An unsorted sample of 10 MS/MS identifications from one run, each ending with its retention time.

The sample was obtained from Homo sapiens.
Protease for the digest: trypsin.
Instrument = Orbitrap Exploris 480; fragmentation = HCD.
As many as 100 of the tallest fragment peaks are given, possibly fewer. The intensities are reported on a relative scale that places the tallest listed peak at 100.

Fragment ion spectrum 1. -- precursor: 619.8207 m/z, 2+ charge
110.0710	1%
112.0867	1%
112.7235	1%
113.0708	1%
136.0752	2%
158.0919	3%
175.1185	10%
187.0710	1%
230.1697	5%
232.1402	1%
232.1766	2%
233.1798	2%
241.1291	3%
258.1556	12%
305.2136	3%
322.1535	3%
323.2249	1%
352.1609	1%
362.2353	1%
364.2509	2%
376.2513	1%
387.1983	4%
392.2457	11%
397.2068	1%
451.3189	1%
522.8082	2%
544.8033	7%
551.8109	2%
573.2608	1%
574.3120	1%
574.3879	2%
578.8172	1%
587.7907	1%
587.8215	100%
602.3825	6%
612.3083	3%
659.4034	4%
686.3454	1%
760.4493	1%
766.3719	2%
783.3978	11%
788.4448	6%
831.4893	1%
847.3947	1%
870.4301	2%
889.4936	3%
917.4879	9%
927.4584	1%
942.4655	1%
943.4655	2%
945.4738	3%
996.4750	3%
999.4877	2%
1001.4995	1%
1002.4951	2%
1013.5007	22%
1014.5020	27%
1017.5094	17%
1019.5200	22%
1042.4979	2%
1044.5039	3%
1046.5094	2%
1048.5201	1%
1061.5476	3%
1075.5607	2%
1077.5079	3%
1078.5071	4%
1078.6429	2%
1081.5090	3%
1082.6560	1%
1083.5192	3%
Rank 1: (tmtpro)-SPLGEEM(ox)R (0.99)
Identified fragments: 175.1185 y1 +R, 322.1535 y2 +M(ox), 847.3947 y7, 392.2457 b1 +(tmtpro)-S, 602.3825 b3 +PL, 659.4034 b4 +G, 788.4448 b5 +E, 917.4879 b6 +E, 158.0919 y1-17, 258.1556 y2-64, 387.1983 y3-64, 573.2608 y5-64, 686.3454 y6-64, 783.3978 y7-64, 1046.5094 b7-18, 364.2509 a1, 574.3879 a3, 760.4493 a5, 889.4936 a6, 587.8215 parent-64(2+), 112.0867 R-17 immonium, 305.2136 tag ion
Retention time: 35.8 min

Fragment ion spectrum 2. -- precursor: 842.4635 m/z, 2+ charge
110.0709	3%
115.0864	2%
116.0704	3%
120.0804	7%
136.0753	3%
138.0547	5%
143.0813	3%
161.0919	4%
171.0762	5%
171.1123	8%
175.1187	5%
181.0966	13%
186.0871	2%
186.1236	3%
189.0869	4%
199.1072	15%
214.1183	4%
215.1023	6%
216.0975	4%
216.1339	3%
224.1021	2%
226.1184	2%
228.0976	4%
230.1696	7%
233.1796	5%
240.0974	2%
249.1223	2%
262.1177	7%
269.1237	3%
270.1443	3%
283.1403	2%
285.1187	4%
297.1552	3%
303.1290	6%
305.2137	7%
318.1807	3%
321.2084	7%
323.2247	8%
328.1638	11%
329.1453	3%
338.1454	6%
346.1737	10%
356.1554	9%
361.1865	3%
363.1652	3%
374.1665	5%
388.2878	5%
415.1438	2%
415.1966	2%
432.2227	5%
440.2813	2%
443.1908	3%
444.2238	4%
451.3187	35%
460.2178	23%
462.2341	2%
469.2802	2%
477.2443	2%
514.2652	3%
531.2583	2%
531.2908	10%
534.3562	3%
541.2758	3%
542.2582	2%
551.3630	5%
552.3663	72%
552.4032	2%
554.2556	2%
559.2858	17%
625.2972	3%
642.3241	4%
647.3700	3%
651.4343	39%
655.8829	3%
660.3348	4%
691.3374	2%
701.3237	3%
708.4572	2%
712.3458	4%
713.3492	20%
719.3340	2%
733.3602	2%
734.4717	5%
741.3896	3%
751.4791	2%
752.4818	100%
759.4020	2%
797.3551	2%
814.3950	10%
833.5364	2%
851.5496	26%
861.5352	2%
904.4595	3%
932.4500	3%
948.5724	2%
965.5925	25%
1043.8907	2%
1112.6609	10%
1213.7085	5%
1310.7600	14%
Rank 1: STGGAPTFNVTVTK(tmtpro) (0.99)
Identified fragments: 451.3187 y1 +K(tmtpro), 552.3663 y2 +T, 651.4343 y3 +V, 752.4818 y4 +T, 851.5496 y5 +V, 965.5925 y6 +N, 1112.6609 y7 +F, 1213.7085 y8 +T, 1310.7600 y9 +P, 655.8829 y9(2+), 189.0869 b2 +ST, 303.1290 b4 +GG, 374.1665 b5 +A, 719.3340 b8 +PTF, 932.4500 b10 +NV, 534.3562 y2-18, 734.4717 y4-18, 833.5364 y5-18, 948.5724 y6-17, 647.3700 y9-17(2+), 171.0762 b2-18, 228.0976 b3-18, 285.1187 b4-18, 356.1554 b5-18, 554.2556 b7-18, 701.3237 b8-18, 161.0919 a2, 346.1737 a5, 691.3374 a8, 171.1123 internal PT-28, 181.0966 internal PT-18, 186.0871 internal GGA, 186.1236 internal NV-28, 199.1072 internal PT, 214.1183 internal NV, 216.0975 internal TGG, 226.1184 internal GAP, 249.1223 internal TF, 262.1177 internal FN, 270.1443 internal APT, 283.1403 internal GGAP, 361.1865 internal FNV, 363.1652 internal TFN, 460.2178 internal PTFN, 462.2341 internal TFNV, 559.2858 internal PTFNV, 660.3348 internal PTFNVT, 120.0804 F immonium, 305.2137 tag ion
Retention time: 67.9 min

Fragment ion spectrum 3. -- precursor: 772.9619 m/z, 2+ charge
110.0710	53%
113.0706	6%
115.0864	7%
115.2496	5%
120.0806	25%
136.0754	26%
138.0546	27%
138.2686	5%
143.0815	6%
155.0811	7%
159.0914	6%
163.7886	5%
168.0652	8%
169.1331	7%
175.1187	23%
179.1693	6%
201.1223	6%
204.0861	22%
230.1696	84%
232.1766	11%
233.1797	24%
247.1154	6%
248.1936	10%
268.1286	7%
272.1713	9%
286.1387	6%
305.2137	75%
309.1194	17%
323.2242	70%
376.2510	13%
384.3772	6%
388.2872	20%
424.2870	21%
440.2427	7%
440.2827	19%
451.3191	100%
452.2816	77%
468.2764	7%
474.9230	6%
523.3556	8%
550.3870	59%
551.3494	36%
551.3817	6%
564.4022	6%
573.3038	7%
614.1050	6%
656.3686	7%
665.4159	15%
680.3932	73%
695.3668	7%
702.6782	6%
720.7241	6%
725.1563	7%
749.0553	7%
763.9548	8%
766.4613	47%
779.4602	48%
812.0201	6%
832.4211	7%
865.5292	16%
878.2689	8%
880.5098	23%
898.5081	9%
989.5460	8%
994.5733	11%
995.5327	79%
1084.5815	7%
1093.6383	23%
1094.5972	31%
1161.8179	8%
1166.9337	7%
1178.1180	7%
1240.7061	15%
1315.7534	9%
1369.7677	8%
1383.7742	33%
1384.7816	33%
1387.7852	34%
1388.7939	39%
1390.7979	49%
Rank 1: (tmtpro)-FVEVTDVK(tmtpro) (0.99)
Identified fragments: 451.3191 y1 +K(tmtpro), 550.3870 y2 +V, 665.4159 y3 +D, 766.4613 y4 +T, 865.5292 y5 +V, 994.5733 y6 +E, 1093.6383 y7 +V, 452.2816 b1 +(tmtpro)-F, 551.3494 b2 +V, 680.3932 b3 +E, 779.4602 b4 +V, 880.5098 b5 +T, 995.5327 b6 +D, 1094.5972 b7 +V, 424.2870 a1, 523.3556 a2, 763.9548 parent-18(2+), 201.1223 internal VT, 120.0806 F immonium, 305.2137 tag ion
Retention time: 78.5 min

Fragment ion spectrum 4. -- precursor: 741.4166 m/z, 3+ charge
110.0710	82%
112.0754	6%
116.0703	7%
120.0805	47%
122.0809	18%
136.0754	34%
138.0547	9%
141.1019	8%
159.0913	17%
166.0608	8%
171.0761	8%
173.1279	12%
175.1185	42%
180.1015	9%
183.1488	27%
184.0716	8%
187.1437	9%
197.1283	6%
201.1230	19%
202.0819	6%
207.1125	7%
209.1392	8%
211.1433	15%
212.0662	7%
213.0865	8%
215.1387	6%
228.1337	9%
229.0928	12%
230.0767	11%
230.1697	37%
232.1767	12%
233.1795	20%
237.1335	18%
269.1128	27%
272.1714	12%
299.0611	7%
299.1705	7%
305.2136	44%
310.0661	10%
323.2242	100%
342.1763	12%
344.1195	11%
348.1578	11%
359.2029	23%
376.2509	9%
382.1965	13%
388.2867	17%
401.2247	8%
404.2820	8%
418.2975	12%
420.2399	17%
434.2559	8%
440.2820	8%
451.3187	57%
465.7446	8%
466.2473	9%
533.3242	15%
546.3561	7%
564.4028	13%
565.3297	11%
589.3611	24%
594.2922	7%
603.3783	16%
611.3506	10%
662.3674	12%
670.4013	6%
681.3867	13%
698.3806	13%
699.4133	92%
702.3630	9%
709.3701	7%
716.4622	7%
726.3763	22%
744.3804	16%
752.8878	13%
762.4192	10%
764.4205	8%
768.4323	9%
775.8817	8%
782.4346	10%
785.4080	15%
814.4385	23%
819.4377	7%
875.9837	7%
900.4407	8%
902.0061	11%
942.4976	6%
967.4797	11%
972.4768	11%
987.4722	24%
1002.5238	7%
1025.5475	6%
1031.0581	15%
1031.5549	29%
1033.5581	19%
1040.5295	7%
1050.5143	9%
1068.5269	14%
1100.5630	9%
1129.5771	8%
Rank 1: (tmtpro)-DLEK(tmtpro)WQN(deam)NLLPSR (0.99)
Identified fragments: 175.1185 y1 +R, 359.2029 y3 +PS, 699.4133 y6 +NLL, 814.4385 y7 +N(deam), 942.4976 y8 +Q, 902.0061 y12(2+), 420.2399 b1 +(tmtpro)-D, 533.3242 b2 +L, 662.3674 b3 +E, 762.4192 b7(2+), 819.4377 b8(2+) +N, 875.9837 b9(2+) +L, 342.1763 y3-17, 228.1337 y4-17(2+), 159.0913 W immonium, 305.2136 tag ion
Retention time: 79.4 min

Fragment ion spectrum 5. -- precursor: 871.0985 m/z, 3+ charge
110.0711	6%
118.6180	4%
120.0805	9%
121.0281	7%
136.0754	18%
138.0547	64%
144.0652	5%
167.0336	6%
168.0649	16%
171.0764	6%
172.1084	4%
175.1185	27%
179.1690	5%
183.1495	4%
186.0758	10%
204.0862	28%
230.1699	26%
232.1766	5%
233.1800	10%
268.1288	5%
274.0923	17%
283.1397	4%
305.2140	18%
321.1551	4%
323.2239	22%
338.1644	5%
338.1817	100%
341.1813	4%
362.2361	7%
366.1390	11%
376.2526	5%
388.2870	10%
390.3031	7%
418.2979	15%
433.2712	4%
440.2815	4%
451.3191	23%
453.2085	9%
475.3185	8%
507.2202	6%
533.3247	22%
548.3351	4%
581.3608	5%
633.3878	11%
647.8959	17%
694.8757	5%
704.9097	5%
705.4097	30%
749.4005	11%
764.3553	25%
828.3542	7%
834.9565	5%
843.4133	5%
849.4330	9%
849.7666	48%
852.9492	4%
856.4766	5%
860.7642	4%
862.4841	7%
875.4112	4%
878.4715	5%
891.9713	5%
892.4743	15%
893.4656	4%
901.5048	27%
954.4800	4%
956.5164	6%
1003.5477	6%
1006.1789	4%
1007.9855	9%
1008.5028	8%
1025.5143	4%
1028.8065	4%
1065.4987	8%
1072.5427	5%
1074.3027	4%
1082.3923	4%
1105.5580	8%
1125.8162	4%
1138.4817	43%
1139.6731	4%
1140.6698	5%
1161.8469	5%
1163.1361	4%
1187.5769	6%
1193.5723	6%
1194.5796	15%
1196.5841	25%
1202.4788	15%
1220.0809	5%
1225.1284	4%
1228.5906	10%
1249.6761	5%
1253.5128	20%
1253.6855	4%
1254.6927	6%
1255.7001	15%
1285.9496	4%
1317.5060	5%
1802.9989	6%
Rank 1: (tmtpro)-LDSELK(tmtpro)N(deam)MQDM(ox)VEDYR (0.99)
Identified fragments: 175.1185 y1 +R, 338.1817 y2 +Y, 453.2085 y3 +D, 828.3542 y6 +M(ox)VE, 1202.4788 y9 +MQD, 1317.5060 y10 +N(deam), 875.4112 y11(2+) +K(tmtpro), 418.2979 b1 +(tmtpro)-L, 533.3247 b2 +D, 749.4005 b4 +SE, 862.4841 b5 +L, 647.8959 b6(2+) +K(tmtpro), 705.4097 b7(2+) +N(deam), 834.9565 b9(2+) +MQ, 892.4743 b10(2+) +D, 321.1551 y2-17, 764.3553 y6-64, 1138.4817 y9-64, 1253.5128 y10-64, 843.4133 y11-64(2+), 390.3031 a1, 849.7666 parent-64(3+), 136.0754 Y immonium, 305.2140 tag ion
Retention time: 75.7 min

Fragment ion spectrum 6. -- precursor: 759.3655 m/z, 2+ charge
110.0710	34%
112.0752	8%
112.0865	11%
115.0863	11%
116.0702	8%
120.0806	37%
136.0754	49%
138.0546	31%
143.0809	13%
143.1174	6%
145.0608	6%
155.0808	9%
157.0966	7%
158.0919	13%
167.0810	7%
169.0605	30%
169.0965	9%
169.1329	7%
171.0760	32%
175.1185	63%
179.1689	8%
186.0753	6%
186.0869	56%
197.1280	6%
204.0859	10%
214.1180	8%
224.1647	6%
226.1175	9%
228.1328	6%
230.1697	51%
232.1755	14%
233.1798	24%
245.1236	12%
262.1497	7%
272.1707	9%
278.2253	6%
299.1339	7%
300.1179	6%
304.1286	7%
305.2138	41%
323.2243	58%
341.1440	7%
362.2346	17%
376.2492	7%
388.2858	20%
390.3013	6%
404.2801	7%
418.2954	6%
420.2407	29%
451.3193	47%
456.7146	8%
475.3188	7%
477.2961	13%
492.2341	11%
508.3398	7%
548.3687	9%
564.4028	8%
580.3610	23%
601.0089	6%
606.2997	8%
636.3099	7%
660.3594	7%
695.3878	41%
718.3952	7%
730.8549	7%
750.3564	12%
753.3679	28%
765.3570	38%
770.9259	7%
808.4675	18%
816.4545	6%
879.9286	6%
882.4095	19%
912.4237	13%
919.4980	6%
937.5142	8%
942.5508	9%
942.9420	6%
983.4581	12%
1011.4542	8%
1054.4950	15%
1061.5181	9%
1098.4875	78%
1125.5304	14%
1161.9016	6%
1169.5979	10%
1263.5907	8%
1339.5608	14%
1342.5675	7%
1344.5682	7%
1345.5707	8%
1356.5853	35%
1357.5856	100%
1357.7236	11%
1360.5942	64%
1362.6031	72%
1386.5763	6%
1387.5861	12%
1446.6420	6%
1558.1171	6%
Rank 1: (tmtpro)-N(deam)SEEFAAAMSR (0.99)
Identified fragments: 175.1185 y1 +R, 262.1497 y2 +S, 606.2997 y6, 753.3679 y7 +F, 882.4095 y8 +E, 1011.4542 y9 +E, 1098.4875 y10 +S, 420.2407 b1 +(tmtpro)-N(deam), 636.3099 b3 +SE, 765.3570 b4 +E, 912.4237 b5 +F, 983.4581 b6 +A, 1054.4950 b7 +A, 1125.5304 b8 +A, 158.0919 y1-17, 245.1236 y2-17, 750.3564 parent-18(2+), 214.1180 internal AAA, 112.0865 R-17 immonium, 120.0806 F immonium, 305.2138 tag ion
Retention time: 59.5 min

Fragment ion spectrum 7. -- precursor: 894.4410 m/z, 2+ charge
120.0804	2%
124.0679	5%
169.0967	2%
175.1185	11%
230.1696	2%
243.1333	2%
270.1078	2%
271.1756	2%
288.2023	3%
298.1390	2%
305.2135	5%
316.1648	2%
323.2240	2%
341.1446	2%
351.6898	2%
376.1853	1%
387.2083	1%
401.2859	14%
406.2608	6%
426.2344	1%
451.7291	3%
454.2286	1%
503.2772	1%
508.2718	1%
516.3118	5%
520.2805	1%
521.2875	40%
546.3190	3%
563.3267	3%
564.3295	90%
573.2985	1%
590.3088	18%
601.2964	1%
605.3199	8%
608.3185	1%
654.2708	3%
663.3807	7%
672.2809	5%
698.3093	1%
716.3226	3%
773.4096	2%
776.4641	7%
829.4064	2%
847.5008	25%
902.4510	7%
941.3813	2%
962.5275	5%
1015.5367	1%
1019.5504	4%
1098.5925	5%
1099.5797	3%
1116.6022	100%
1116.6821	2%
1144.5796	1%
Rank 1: (tmtpro)-TDC(triox)PGDALFDLLR (0.90)
Identified fragments: 175.1185 y1 +R, 288.2023 y2 +L, 401.2859 y3 +L, 516.3118 y4 +D, 663.3807 y5 +F, 776.4641 y6 +L, 847.5008 y7 +A, 962.5275 y8 +D, 1019.5504 y9 +G, 1116.6022 y10 +P, 406.2608 b1 +(tmtpro)-T, 521.2875 b2 +D, 672.2809 b3 +C(triox), 941.3813 b6 +PGD, 271.1756 y2-17, 1098.5925 y10-18, 1099.5797 y10-17, 503.2772 b2-18, 654.2708 b3-18, 270.1078 internal PGD, 341.1446 internal PGDA, 376.1853 internal LFD, 454.2286 internal PGDAL, 601.2964 internal PGDALF, 120.0804 F immonium, 305.2135 tag ion
Retention time: 106.8 min

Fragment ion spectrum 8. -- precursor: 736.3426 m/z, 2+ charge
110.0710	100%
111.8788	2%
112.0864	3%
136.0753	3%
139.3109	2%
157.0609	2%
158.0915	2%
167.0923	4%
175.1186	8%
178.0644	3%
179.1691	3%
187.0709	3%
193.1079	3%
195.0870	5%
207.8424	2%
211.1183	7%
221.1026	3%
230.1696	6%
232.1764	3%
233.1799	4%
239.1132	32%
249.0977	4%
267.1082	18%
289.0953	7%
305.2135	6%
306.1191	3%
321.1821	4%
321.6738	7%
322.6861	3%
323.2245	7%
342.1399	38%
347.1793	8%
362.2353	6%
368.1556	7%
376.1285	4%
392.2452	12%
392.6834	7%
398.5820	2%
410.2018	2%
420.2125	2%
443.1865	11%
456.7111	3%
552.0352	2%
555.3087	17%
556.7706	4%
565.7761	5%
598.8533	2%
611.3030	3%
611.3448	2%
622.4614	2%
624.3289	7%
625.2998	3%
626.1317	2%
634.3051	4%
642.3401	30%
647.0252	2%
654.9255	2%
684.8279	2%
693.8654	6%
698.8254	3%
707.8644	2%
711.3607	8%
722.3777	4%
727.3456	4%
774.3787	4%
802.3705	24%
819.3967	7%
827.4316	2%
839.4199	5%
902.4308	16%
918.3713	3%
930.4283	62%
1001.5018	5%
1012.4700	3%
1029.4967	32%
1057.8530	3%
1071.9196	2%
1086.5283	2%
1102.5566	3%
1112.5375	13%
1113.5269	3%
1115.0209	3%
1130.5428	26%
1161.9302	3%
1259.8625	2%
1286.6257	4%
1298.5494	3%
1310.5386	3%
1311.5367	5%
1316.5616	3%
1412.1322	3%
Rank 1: (tmtpro)-SYSC(cam)QVTHEG (0.99)
Identified fragments: 342.1399 y3 +HEG, 443.1865 y4 +T, 392.2452 b1 +(tmtpro)-S, 555.3087 b2 +Y, 642.3401 b3 +S, 802.3705 b4 +C(cam), 930.4283 b5 +Q, 1029.4967 b6 +V, 1130.5428 b7 +T, 634.3051 b8(2+) +H, 698.8254 b9(2+) +E, 187.0709 y2-18, 624.3289 b3-18, 1012.4700 b6-17, 1112.5375 b7-18, 1113.5269 b7-17, 625.2998 b8-18(2+), 774.3787 a4, 902.4308 a5, 1001.5018 a6, 1102.5566 a7, 211.1183 internal TH-28, 221.1026 internal TH-18, 239.1132 internal TH, 249.0977 internal HE-18, 267.1082 internal HE, 289.0953 internal C(cam)Q, 368.1556 internal THE, 376.1285 internal SC(cam)Q, 110.0710 H immonium, 136.0753 Y immonium, 305.2135 tag ion
Retention time: 31.0 min

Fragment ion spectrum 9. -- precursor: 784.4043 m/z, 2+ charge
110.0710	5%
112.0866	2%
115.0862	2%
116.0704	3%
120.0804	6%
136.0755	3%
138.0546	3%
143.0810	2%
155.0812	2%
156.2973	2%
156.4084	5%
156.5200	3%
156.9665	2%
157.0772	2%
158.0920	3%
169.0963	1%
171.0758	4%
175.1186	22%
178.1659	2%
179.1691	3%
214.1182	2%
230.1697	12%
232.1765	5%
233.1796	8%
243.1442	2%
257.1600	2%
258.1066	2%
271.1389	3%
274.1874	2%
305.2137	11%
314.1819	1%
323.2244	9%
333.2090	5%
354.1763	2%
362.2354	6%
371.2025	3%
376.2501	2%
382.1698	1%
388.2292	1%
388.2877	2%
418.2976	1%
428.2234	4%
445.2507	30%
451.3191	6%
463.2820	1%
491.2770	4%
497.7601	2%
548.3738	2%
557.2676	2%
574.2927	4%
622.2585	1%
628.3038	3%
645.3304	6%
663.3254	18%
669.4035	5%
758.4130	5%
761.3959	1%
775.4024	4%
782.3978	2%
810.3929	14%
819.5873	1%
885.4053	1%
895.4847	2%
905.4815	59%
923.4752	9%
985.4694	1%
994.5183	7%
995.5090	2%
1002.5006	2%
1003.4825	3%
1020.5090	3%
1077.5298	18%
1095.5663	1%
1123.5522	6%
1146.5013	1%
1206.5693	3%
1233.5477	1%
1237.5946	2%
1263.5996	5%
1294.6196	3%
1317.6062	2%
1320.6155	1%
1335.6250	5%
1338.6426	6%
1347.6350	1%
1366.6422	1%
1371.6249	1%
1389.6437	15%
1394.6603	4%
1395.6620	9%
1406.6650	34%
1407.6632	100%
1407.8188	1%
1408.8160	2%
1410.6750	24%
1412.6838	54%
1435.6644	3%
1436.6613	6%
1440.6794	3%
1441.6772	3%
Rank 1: (tmtpro)-GEGDFLAEGGGVR (0.99)
Identified fragments: 175.1186 y1 +R, 274.1874 y2 +V, 388.2292 y4 +GG, 445.2507 y5 +G, 574.2927 y6 +E, 645.3304 y7 +A, 758.4130 y8 +L, 905.4815 y9 +F, 1020.5090 y10 +D, 1077.5298 y11 +G, 1206.5693 y12 +E, 362.2354 b1 +(tmtpro)-G, 491.2770 b2 +E, 663.3254 b4 +GD, 810.3929 b5 +F, 923.4752 b6 +L, 994.5183 b7 +A, 1123.5522 b8 +E, 1237.5946 b10 +GG, 1294.6196 b11 +G, 158.0920 y1-17, 257.1600 y2-17, 314.1819 y3-17, 371.2025 y4-17, 428.2234 y5-17, 557.2676 y6-17, 628.3038 y7-17, 1002.5006 y10-18, 1003.4825 y10-17, 463.2820 a2, 782.3978 a5, 895.4847 a6, 1095.5663 a8, 775.4024 parent-18(2+), 214.1182 internal GGV, 258.1066 internal AEG, 271.1389 internal GGGV, 112.0866 R-17 immonium, 120.0804 F immonium, 305.2137 tag ion
Retention time: 62.7 min

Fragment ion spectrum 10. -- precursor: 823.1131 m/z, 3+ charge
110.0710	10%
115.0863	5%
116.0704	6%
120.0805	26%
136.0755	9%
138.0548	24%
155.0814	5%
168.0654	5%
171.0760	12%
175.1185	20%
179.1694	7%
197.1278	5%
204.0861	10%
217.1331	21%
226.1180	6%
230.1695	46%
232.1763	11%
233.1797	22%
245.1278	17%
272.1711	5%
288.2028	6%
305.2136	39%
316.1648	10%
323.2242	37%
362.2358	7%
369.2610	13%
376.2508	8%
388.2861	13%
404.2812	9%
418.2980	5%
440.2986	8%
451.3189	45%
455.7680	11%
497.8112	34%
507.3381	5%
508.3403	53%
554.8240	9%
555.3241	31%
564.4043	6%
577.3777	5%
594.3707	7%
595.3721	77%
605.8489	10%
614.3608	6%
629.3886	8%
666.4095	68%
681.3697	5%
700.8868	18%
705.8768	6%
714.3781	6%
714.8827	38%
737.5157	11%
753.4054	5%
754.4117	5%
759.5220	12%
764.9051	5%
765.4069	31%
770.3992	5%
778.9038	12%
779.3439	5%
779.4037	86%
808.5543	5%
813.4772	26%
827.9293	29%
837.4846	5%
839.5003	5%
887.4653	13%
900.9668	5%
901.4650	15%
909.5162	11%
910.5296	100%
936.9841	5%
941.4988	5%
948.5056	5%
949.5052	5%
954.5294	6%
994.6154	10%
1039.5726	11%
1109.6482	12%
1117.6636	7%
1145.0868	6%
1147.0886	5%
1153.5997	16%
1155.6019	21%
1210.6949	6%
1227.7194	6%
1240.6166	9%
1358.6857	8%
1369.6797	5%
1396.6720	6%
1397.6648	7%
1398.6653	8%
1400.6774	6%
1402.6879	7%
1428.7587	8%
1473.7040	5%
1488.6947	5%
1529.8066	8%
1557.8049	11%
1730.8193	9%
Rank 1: (tmtpro)-K(tmtpro)AADDTW(diox)EPFASGK(tmtpro) (0.90)
Identified fragments: 451.3189 y1 +K(tmtpro), 508.3403 y2 +G, 595.3721 y3 +S, 666.4095 y4 +A, 813.4772 y5 +F, 910.5296 y6 +P, 455.7680 y6(2+), 1039.5726 y7 +E, 1358.6857 y9 +TW(diox), 1473.7040 y10 +D, 1730.8193 y13 +AAD, 737.5157 b1 +(tmtpro)-K(tmtpro), 369.2610 b1(2+), 808.5543 b2 +A, 440.2986 b3(2+) +A, 994.6154 b4 +D, 497.8112 b4(2+), 1109.6482 b5 +D, 555.3241 b5(2+), 1210.6949 b6 +T, 605.8489 b6(2+), 1428.7587 b7 +W(diox), 714.8827 b7(2+), 1557.8049 b8 +E, 779.4037 b8(2+), 827.9293 b9(2+) +P, 901.4650 b10(2+) +F, 936.9841 b11(2+) +A, 1240.6166 y8-17, 705.8768 b7-18(2+), 770.3992 b8-18(2+), 1529.8066 a8, 217.1331 internal PF-28, 245.1278 internal PF, 316.1648 internal PFA, 120.0805 F immonium, 305.2136 tag ion
Retention time: 69.3 min